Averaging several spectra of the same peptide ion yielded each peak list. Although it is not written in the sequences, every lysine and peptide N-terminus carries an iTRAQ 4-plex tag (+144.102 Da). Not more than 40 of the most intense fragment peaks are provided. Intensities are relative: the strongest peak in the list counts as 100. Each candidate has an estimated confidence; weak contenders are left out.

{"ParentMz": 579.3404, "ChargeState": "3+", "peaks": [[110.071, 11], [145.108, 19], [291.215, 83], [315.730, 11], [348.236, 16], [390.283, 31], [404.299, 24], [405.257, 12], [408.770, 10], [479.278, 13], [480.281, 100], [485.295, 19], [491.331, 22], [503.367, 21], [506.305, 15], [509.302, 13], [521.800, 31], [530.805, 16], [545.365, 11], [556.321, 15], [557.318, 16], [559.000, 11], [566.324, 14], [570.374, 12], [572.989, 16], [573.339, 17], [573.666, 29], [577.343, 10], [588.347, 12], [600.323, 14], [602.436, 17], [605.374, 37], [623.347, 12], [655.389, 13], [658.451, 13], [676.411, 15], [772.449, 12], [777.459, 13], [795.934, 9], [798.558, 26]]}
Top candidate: KQLWDTANTVK, confident, 99%
Bond coverage: 8 of 10
Marked peaks: 145.108 whole tag, 291.215 y(1), 390.283 y(2), 480.281 b(5)^2, 491.331 y(3), 521.800 b(6)-H2O^2, 530.805 b(6)^2, 545.365 b(2), 557.318 b(7)-H2O^2, 566.324 b(7)^2, 573.339 precursor-H2O^3, 573.666 precursor-NH3^3, 588.347 y(4)-NH3, 605.374 y(4), 623.347 b(8)^2, 658.451 b(3), 676.411 y(5), 777.459 y(6)

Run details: Biological source: Plasmodium falciparum. Fragmentation technique: HCD.